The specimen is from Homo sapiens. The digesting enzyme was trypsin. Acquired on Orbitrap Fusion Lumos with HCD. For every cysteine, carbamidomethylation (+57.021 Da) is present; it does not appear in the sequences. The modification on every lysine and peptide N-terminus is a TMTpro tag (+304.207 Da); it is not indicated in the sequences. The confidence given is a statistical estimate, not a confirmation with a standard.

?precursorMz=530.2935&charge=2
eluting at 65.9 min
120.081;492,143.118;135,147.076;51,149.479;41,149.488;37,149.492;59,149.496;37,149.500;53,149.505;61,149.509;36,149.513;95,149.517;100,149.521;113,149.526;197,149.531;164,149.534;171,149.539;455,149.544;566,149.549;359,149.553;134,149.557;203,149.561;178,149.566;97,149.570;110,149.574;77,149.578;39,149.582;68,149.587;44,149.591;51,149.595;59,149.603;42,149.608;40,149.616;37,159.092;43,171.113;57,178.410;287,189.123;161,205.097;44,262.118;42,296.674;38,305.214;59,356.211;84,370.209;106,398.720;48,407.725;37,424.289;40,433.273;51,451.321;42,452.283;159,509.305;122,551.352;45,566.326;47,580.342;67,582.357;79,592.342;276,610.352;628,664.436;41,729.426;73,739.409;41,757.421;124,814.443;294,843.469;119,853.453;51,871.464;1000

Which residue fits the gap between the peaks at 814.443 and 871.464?
The two peaks differ by 57.021; this matches glycine (G), residue mass 57.021.

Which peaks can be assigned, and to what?
  189.123 y2
  452.283 b1
  509.305 b2
  610.352 b3
  757.421 b4
  814.443 b5
  871.464 b6
  171.113 y2-H2O
  592.342 b3-H2O
  739.409 b4-H2O
  853.453 b6-H2O
  424.289 a1
  582.357 a3
  729.426 a4
  843.469 a6
  262.118 int FGG
  120.081 Imm-F
  305.214 cleaved tag

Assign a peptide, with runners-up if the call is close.
#1 FGTFGGLG, probability 99%